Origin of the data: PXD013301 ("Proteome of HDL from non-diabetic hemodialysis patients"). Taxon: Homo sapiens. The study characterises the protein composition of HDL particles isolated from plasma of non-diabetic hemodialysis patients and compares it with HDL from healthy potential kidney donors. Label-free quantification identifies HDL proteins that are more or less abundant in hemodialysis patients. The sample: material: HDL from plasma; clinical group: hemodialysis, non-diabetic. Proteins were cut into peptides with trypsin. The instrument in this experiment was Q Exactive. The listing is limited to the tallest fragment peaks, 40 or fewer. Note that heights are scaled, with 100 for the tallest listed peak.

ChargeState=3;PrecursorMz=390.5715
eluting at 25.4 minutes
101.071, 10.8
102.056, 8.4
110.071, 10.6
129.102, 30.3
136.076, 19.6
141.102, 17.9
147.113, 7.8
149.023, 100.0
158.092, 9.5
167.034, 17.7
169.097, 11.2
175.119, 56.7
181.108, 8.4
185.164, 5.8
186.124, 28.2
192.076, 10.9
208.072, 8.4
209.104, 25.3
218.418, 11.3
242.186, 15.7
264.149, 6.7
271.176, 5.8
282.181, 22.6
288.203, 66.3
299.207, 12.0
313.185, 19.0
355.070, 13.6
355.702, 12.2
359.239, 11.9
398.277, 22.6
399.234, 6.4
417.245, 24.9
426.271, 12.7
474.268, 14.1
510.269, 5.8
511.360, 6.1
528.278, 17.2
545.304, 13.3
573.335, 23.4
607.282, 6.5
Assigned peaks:
ion	m/z
y1	175.12
y2	288.20
y3	417.25
y4	545.30
b2	299.21
b3	398.28
b4	511.36
y1-NH3	158.09
y2-NH3	271.18
y3-H2O	399.23
y4-NH3	528.28
y4-H2O 2+	264.15
b2-NH3	282.18
b2-H2O 2+	141.10
immonium Q	101.07
immonium E	102.06
Suggested sequence: (+57.02)-IKVLNQELR
Confidence in the match: low
Also possible: IK(+57.02)VLNQELR - very low